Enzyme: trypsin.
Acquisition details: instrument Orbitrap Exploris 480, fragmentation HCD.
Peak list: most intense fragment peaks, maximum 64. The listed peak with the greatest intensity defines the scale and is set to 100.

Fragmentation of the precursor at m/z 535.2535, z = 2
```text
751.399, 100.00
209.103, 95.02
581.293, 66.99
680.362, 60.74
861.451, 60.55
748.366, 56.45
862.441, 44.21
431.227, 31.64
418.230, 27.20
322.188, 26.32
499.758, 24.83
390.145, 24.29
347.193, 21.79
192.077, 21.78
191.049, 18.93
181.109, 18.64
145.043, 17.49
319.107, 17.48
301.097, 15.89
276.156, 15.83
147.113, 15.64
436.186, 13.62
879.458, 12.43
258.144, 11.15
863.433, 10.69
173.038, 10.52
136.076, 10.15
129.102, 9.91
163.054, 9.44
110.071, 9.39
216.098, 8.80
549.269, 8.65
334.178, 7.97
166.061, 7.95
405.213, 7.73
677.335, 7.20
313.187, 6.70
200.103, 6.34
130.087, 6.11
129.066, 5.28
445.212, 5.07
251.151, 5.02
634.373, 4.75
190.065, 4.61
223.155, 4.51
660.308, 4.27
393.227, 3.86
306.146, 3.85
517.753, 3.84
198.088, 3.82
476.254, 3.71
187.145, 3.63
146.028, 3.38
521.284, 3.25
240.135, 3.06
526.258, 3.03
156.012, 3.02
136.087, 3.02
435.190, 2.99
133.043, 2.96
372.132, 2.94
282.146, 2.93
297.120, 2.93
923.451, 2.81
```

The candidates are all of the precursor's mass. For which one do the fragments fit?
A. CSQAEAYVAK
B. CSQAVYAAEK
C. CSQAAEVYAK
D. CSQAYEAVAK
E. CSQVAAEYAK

Option B, CSQAVYAAEK.

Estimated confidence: 0.99
Fragment ions:
147.113: y(1)
276.156: y(2)
347.193: y(3)
418.230: y(4)
581.293: y(5)
680.362: y(6)
751.399: y(7)
879.458: y(8)
191.049: b(2)
319.107: b(3)
390.145: b(4)
129.102: y(1)-H2O
130.087: y(1)-NH3
258.144: y(2)-H2O
282.146: y(5)-H2O++
861.451: y(8)-H2O
431.227: y(8)-H2O++
173.038: b(2)-H2O
301.097: b(3)-H2O
372.132: b(4)-H2O
163.054: a(2)
198.088: internal SQ-H2O
200.103: internal QA
216.098: internal SQ
306.146: internal YAA
334.178: internal AVY
405.213: internal AVYA
435.190: internal YAAE
136.076: imm(Y)